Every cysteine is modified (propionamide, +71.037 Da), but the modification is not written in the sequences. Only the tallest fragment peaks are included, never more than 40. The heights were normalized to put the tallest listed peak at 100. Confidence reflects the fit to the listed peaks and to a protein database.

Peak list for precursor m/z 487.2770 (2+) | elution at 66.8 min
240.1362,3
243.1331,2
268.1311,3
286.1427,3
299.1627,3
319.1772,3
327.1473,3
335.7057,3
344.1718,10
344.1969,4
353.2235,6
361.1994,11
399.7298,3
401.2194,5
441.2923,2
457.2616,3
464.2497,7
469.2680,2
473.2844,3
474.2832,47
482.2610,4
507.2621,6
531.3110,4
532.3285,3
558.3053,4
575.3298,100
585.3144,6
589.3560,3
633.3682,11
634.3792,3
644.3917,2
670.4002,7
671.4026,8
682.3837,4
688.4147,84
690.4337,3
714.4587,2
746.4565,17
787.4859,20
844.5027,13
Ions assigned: 361.1994: y2+ +WR, 474.2832: y3+ +L, 575.3298: y4+ +T, 688.4147: y5+ +L, 787.4859: y6+ +V, 844.5027: y7+ +G, 286.1427: b3+ +EGV, 344.1718: y2-NH3+, 457.2616: y3-NH3+, 558.3053: y4-NH3+, 670.4002: y5-H2O+, 335.7057: y5-H2O++, 268.1311: b3-H2O+, 482.2610: b5-H2O+, 401.2194: int TLW
Top hit: EGVLTLWR
Match probability: 99%
Lower-ranked matches: none found
PTMs: none; Protein match: Mitochondrial 2-oxoglutarate/malate carrier protein (SLC25A11, Q02978); Location: 175-182; Taxon: Homo sapiens; Precursor neutral mass: 972.539 Da; Specificity: one end was not made by the enzyme

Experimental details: The origin of the sample is Homo sapiens. Sample details: material: cerebral cortex; clinical group: Alzheimer disease; extract: sarkosyl-insoluble fraction. Proteins were subjected to digestion with trypsin. The spectra were recorded on timsTOF Pro.